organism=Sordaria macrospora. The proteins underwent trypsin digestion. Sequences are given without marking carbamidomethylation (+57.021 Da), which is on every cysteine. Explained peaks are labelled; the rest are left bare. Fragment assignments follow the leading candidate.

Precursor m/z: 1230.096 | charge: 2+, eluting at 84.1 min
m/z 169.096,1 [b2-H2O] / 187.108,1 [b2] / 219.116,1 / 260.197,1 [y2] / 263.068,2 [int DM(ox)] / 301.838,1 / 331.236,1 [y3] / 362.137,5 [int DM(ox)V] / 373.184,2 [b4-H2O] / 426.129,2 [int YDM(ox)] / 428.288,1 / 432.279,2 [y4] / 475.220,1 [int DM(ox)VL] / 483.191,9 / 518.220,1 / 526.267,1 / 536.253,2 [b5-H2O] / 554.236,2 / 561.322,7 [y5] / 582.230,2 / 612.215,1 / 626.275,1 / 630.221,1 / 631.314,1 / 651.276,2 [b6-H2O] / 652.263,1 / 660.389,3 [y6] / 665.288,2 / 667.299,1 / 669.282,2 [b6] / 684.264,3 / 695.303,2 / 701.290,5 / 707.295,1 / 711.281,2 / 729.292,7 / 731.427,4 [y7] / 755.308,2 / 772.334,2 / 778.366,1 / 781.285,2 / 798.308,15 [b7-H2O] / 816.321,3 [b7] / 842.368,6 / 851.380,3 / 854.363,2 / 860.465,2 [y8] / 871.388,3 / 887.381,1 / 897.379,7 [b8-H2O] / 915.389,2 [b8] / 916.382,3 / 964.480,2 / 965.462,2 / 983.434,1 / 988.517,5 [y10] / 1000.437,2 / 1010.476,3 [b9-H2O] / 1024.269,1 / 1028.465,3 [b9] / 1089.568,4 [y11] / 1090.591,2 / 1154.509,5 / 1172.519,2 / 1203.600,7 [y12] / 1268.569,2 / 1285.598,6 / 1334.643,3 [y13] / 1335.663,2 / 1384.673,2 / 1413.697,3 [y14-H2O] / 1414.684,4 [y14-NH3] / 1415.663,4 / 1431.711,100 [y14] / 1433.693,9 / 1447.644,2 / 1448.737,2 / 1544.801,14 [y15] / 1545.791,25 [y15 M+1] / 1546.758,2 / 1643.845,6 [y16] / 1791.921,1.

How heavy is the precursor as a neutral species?
(m/z − 1.00728) × 2 = 2458.177 Da.

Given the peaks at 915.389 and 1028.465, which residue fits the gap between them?
The distance between the peaks is 113.076, which fits the residue mass of leucine or isoleucine (L/I), 113.084.

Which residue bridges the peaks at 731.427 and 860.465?
The peaks are 129.038 apart, matching glutamate (E) with residue mass 129.043.

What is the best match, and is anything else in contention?
SVFGYDM(ox)VLPMNTGAEAVETAIK
Confidence: 99%